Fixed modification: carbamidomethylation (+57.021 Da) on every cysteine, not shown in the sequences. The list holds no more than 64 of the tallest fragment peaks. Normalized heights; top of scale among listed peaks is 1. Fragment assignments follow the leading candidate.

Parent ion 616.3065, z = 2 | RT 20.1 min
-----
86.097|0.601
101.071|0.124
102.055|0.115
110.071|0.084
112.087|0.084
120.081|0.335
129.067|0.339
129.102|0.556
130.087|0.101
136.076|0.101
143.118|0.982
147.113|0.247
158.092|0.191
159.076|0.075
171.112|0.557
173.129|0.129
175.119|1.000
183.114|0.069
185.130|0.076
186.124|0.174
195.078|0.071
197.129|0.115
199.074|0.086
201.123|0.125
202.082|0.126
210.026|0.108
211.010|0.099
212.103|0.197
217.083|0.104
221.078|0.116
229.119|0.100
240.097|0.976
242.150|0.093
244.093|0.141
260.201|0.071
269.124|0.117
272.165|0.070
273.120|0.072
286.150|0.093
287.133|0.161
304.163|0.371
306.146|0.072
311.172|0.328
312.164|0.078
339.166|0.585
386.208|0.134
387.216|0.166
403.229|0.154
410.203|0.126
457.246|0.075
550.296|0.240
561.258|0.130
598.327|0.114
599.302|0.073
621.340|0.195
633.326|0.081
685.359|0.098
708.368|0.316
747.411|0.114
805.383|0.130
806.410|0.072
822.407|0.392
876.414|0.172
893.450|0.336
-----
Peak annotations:
y1	175.119
y2	304.163
y3	403.229
y4	550.296
y5	621.340
y5^2	311.172
y6	708.368
y7	822.407
y8	893.450
b2	240.097
b3	339.166
b4	410.203
y1-NH3	158.092
y2-H2O	286.150
y2-NH3	287.133
y3-NH3	386.208
y7-NH3	805.383
y8-NH3	876.414
a2	212.103
internal VA-CO	143.118
internal SA	159.076
internal VA	171.112
internal VE-CO	201.123
internal NS	202.082
internal VE	229.119
internal ANS	273.120
internal SAF	306.146
immonium Q	101.071
immonium E	102.055
immonium R-NH3	112.087
immonium F	120.081
Matches:
  (-18.01)-EQVANSAFVER: more likely than not
Precursor neutral mass: 1230.598 Da

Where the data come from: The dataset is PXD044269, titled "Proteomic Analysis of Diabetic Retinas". Sample organism: Mus musculus. Sample conditions: strain: C57BL/6J; material: retina; extract: global proteome (no glycan enrichment). enzyme=trypsin. Fragmentation by HCD; spectra measured on LTQ Orbitrap Velos.